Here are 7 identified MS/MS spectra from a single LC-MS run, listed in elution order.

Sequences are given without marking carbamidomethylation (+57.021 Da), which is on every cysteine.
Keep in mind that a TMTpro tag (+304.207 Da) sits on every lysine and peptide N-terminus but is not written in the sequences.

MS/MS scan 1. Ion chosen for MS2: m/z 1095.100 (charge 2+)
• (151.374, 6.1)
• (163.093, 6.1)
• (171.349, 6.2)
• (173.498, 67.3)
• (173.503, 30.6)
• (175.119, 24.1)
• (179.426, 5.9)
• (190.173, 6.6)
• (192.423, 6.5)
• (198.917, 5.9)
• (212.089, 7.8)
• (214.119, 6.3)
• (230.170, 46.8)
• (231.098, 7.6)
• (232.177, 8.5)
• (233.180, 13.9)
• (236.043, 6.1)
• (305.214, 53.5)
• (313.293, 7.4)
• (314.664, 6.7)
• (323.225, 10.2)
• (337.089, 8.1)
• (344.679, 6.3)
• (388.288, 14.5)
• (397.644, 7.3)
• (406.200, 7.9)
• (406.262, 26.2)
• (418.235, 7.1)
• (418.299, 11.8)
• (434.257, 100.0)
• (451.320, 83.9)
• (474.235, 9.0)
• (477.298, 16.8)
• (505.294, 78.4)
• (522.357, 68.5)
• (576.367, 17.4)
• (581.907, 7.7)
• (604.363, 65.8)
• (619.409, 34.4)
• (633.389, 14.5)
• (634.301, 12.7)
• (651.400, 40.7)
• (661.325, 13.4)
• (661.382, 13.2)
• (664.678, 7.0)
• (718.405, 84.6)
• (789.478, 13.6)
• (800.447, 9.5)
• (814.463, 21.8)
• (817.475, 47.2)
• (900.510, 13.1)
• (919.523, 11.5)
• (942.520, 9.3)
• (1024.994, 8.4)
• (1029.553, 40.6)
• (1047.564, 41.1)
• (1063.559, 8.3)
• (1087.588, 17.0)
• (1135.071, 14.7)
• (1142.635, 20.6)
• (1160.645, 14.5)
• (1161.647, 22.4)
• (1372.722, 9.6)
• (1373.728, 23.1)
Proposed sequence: EAVNVTEISQYEAK (99%)
Monoisotopic mass: 2188.1873 Da; Cleavages seen: 12 of 13; Organism: Rattus norvegicus; Neutral mass: 2188.185 Da
Peak annotations: 451.32 = y1, 522.36 = y2, 651.40 = y3, 814.46 = y4, 942.52 = y5, 1029.55 = y6, 1142.64 = y7, 1372.72 = y9, 434.26 = b1, 505.29 = b2, 604.36 = b3, 718.41 = b4, 817.48 = b5, 1047.56 = b7, 1160.65 = b8, 633.39 = y3-H2O, 800.45 = b5-NH3, 900.51 = b6-H2O, 406.26 = a1, 477.30 = a2, 576.37 = a3, 789.48 = a5, 214.12 = int VN, 231.10 = int TE, 305.21 = cleaved tag

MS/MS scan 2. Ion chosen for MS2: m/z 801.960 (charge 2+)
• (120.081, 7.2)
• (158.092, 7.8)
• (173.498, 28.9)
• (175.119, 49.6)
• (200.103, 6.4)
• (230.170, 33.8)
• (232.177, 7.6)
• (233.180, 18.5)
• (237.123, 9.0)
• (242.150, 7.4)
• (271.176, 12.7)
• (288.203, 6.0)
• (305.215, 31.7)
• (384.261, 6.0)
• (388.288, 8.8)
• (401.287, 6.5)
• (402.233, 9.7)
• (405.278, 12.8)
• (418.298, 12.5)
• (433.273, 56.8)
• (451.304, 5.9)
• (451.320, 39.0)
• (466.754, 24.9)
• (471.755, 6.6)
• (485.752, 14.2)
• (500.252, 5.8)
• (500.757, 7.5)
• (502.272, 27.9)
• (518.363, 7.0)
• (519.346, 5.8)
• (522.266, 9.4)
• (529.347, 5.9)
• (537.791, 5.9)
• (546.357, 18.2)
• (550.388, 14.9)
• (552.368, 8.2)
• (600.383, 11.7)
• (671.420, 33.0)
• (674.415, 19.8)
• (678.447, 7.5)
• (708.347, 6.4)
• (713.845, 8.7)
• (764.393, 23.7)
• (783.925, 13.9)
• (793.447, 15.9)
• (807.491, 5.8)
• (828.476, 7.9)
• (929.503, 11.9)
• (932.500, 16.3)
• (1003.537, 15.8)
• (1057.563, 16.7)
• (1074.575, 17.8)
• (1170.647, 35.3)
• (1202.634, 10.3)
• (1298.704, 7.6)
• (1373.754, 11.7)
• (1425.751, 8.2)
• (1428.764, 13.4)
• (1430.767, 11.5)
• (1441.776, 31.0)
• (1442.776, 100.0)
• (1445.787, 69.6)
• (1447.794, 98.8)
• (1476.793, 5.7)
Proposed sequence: QLQEEAAQLIR (99%)
Monoisotopic mass: 1601.9062 Da; Cleavages seen: 9 of 10; Neutral mass: 1601.905 Da
Peak annotations: 175.12 = y1, 288.20 = y2, 401.29 = y3, 529.35 = y4, 600.38 = y5, 671.42 = y6, 929.50 = y8, 1057.56 = y9, 1170.65 = y10, 433.27 = b1, 546.36 = b2, 674.42 = b3, 932.50 = b5, 1003.54 = b6, 1074.58 = b7, 1202.63 = b8, 158.09 = y1-NH3, 271.18 = y2-NH3, 384.26 = y3-NH3, 405.28 = a1, 518.36 = a2, 793.45 = precursor-NH3++, 305.22 = cleaved tag

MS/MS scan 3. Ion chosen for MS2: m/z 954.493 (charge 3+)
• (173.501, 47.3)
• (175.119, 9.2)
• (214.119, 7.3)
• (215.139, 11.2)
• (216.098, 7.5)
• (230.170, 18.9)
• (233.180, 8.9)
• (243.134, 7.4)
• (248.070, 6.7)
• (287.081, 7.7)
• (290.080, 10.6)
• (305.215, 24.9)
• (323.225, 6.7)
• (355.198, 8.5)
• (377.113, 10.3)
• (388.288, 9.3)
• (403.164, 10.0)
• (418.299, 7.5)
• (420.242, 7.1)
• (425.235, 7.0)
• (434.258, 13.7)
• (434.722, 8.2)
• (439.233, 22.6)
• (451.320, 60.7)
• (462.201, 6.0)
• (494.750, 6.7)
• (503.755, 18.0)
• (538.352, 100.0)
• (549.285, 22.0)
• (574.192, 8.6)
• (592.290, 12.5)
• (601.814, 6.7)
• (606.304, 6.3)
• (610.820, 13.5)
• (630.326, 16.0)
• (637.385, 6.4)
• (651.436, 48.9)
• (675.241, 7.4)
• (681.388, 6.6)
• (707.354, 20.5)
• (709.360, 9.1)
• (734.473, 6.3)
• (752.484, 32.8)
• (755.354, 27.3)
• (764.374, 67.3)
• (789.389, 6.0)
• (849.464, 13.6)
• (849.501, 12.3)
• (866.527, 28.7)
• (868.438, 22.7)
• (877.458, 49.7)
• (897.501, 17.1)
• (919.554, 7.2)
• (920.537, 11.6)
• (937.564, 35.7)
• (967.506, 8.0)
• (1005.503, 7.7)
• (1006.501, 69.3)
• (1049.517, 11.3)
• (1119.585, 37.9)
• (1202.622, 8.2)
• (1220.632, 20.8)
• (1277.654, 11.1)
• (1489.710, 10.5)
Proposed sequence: EDGTGIELTGTGSCEIANTLSK (99%)
Monoisotopic mass: 2860.4621 Da; Cleavages seen: 16 of 21; Neutral mass: 2860.457 Da
Peak annotations: 451.32 = y1, 538.35 = y2, 651.44 = y3, 752.48 = y4, 866.53 = y5, 937.56 = y6, 434.26 = b1, 549.29 = b2, 606.30 = b3, 707.35 = b4, 764.37 = b5, 877.46 = b6, 1006.50 = b7, 1119.59 = b8, 1220.63 = b9, 1277.65 = b10, 734.47 = y4-H2O, 849.50 = y5-NH3, 919.55 = y6-H2O, 920.54 = y6-NH3, 1202.62 = b9-H2O, 849.46 = a6, 215.14 = int LT, 216.10 = int NT, 243.13 = int IE, 248.07 = int SC, 290.08 = int CE, 377.11 = int SCE, 403.16 = int CEI, 305.22 = cleaved tag

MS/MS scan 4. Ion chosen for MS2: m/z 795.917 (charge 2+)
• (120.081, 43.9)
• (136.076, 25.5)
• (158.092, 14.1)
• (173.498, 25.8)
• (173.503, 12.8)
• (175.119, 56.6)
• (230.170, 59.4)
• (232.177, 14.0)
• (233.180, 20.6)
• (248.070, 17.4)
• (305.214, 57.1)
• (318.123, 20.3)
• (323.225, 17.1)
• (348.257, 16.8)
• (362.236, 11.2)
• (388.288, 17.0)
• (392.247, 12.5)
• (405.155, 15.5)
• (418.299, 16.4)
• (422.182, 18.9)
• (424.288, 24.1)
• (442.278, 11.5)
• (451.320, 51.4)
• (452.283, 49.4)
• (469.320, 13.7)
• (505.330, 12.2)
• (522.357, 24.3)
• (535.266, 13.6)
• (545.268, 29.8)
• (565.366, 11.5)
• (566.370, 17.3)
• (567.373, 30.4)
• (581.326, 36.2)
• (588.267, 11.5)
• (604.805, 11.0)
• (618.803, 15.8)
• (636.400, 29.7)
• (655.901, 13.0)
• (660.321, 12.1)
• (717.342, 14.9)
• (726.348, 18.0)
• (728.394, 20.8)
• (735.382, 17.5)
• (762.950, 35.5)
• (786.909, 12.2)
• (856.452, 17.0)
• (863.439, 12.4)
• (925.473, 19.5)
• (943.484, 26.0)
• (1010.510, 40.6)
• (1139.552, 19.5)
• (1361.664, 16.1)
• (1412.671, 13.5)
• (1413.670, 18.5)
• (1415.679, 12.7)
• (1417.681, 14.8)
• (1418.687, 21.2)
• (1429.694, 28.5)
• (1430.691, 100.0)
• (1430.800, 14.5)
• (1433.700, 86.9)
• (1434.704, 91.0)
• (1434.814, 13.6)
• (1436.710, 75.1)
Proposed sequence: FEFQSLLSCR (99%)
Monoisotopic mass: 1589.8197 Da; Cleavages seen: 8 of 9; Organism: Rattus norvegicus; Neutral mass: 1589.819 Da
Peak annotations: 175.12 = y1, 422.18 = y3, 535.27 = y4, 735.38 = y6, 863.44 = y7, 1010.51 = y8, 1139.55 = y9, 452.28 = b1, 581.33 = b2, 728.39 = b3, 856.45 = b4, 943.48 = b5, 158.09 = y1-NH3, 318.12 = y2-NH3, 405.16 = y3-NH3, 925.47 = b5-H2O, 424.29 = a1, 786.91 = precursor-H2O++, 120.08 = imm(F), 305.21 = cleaved tag

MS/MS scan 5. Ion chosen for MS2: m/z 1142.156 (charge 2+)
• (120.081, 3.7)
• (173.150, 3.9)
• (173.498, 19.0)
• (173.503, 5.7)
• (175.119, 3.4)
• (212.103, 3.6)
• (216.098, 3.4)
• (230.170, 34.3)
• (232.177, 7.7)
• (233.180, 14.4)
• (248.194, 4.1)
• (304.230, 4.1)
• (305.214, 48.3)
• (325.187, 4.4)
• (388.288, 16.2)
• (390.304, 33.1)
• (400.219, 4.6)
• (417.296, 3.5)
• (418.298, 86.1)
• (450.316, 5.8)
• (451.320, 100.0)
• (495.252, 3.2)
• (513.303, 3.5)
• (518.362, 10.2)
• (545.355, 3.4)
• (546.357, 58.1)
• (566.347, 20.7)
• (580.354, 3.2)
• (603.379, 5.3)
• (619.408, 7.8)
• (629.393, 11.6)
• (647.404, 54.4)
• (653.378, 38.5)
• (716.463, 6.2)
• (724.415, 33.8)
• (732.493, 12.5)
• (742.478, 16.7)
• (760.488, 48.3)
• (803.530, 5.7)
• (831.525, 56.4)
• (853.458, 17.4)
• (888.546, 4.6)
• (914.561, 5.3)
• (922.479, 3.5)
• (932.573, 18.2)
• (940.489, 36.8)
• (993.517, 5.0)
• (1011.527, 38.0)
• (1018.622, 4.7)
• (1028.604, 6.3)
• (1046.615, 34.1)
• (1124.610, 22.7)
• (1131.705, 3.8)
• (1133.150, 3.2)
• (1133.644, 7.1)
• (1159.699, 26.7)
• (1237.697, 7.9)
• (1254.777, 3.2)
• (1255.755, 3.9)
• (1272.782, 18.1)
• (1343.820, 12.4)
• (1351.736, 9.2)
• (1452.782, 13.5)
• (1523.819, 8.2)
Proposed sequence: LQTLATNLLASEASDK (99%)
Monoisotopic mass: 2282.2979 Da; Cleavages seen: 15 of 15; Organism: Rattus norvegicus; Neutral mass: 2282.297 Da
Peak annotations: 451.32 = y1, 566.35 = y2, 653.38 = y3, 724.42 = y4, 853.46 = y5, 940.49 = y6, 1011.53 = y7, 1124.61 = y8, 1237.70 = y9, 1351.74 = y10, 1452.78 = y11, 1523.82 = y12, 418.30 = b1, 546.36 = b2, 647.40 = b3, 760.49 = b4, 831.53 = b5, 932.57 = b6, 1046.62 = b7, 1159.70 = b8, 1272.78 = b9, 1343.82 = b10, 922.48 = y6-H2O, 993.52 = y7-H2O, 629.39 = b3-H2O, 742.48 = b4-H2O, 914.56 = b6-H2O, 1028.60 = b7-H2O, 1254.78 = b9-H2O, 1255.76 = b9-NH3, 390.30 = a1, 518.36 = a2, 619.41 = a3, 732.49 = a4, 803.53 = a5, 1018.62 = a7, 1131.71 = a8, 1133.15 = precursor-H2O++, 1133.64 = precursor-NH3++, 216.10 = int TN, 400.22 = int LATN, 305.21 = cleaved tag

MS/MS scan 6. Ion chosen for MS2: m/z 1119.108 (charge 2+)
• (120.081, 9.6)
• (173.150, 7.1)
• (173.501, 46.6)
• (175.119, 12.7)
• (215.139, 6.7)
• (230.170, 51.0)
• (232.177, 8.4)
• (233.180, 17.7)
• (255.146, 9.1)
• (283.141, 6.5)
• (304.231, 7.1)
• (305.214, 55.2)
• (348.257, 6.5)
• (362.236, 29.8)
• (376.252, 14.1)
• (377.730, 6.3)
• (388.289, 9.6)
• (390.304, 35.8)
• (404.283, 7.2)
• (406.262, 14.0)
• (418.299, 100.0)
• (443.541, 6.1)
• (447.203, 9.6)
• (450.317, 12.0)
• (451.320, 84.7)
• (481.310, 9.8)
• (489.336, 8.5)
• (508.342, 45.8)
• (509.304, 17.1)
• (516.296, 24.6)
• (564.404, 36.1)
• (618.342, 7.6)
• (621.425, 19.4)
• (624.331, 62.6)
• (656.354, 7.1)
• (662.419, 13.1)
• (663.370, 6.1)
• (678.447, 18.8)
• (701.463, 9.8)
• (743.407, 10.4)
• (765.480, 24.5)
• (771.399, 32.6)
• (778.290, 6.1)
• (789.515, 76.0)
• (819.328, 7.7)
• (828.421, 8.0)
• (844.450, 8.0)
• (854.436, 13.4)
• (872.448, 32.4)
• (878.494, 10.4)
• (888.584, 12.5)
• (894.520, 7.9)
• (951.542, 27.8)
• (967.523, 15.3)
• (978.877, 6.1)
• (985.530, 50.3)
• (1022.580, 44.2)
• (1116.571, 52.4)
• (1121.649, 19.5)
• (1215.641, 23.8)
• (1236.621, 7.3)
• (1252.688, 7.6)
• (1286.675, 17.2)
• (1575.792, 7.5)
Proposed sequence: GFDFTLMVAGESGLGK (99%)
Monoisotopic mass: 2236.2059 Da; Cleavages seen: 15 of 15; Neutral mass: 2236.201 Da
Peak annotations: 451.32 = y1, 508.34 = y2, 621.43 = y3, 678.45 = y4, 765.48 = y5, 894.52 = y6, 951.54 = y7, 1022.58 = y8, 1121.65 = y9, 1252.69 = y10, 362.24 = b1, 509.30 = b2, 624.33 = b3, 771.40 = b4, 872.45 = b5, 985.53 = b6, 1116.57 = b7, 1215.64 = b8, 1286.68 = b9, 854.44 = b5-H2O, 967.52 = b6-H2O, 481.31 = a2, 743.41 = a4, 844.45 = a5, 215.14 = int TL, 120.08 = imm(F), 305.21 = cleaved tag

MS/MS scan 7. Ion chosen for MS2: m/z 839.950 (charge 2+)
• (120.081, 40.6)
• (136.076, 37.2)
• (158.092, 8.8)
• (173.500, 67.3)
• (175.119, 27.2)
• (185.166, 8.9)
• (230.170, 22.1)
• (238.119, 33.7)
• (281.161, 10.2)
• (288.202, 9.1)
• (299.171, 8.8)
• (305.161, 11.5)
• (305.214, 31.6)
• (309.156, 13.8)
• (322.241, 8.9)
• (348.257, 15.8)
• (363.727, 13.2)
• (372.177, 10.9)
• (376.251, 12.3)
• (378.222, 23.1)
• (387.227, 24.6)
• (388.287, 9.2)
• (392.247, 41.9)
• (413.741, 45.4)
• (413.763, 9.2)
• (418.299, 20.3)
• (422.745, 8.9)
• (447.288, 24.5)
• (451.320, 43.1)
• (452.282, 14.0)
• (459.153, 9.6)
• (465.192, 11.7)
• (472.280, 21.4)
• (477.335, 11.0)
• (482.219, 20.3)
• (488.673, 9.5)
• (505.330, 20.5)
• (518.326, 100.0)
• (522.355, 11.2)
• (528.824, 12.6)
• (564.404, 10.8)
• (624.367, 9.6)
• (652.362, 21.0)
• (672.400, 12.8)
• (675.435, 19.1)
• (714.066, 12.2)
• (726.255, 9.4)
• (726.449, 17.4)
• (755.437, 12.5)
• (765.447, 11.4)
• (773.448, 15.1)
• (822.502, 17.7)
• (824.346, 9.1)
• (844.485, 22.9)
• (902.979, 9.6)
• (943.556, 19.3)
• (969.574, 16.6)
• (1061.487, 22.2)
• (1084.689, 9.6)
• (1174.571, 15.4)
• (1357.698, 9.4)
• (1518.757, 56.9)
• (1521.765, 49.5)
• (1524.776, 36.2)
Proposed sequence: SIIGFFVECFR (99%)
Monoisotopic mass: 1677.8873 Da; Cleavages seen: 8 of 10; Organism: Rattus norvegicus; Neutral mass: 1677.885 Da
Peak annotations: 175.12 = y1, 482.22 = y3, 1061.49 = y8, 1174.57 = y9, 392.25 = b1, 505.33 = b2, 675.44 = b4, 822.50 = b5, 969.57 = b6, 158.09 = y1-NH3, 305.16 = y2-NH3, 465.19 = y3-NH3, 477.34 = a2, 120.08 = imm(F), 305.21 = cleaved tag

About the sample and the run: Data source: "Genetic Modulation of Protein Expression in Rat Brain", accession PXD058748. The sample originates from Rattus norvegicus. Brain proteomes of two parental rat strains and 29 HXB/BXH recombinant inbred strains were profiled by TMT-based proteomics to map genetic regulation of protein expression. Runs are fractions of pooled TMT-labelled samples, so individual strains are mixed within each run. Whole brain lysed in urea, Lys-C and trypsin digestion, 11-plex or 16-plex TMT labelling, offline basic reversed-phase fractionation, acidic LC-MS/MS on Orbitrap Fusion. Sample details: material: whole brain. The proteins underwent trypsin digestion. Data were collected with HCD fragmentation on Orbitrap Fusion.